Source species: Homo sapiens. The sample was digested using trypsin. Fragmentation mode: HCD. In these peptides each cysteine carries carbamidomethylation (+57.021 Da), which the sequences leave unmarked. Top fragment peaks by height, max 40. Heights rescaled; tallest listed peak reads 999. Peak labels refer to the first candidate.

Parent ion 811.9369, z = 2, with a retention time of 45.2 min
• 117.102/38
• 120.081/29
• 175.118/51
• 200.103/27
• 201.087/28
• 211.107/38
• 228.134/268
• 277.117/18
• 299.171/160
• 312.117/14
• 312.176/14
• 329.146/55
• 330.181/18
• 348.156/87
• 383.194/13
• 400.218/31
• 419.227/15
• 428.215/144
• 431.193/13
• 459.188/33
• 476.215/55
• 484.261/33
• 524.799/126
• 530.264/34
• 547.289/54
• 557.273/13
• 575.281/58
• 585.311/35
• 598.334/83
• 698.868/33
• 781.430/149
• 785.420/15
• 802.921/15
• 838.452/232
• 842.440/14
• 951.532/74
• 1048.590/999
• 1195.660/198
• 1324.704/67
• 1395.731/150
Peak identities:
mz,ion
175.12,y1
312.18,y2
484.26,y4
585.31,y5
781.43,y7
838.45,y8
951.53,y9
1048.59,y10
524.80,y10²⁺
1195.66,y11
598.33,y11²⁺
1324.70,y12
1395.73,y13
228.13,b2
299.17,b3
428.22,b4
575.28,b5
785.42,b7
842.44,b8
211.11,b2-NH3
557.27,b5-H2O
400.22,a4
547.29,a5
802.92,precursor-H2O²⁺
200.10,internal QA
201.09,internal AE
277.12,internal EF
329.15,internal QAE
348.16,internal AEF
476.22,internal QAEF
120.08,imm(F)
Candidate: VQAEFPLGPVTTAHR (prob. 99%)
Elemental formula: C73H115N21O21
Calculated mass: 1621.8576 Da
Precursor error: +1.0 ppm
Bonds covered: 11 of 14
Taxon: Homo sapiens
Observed mass: 1621.859 Da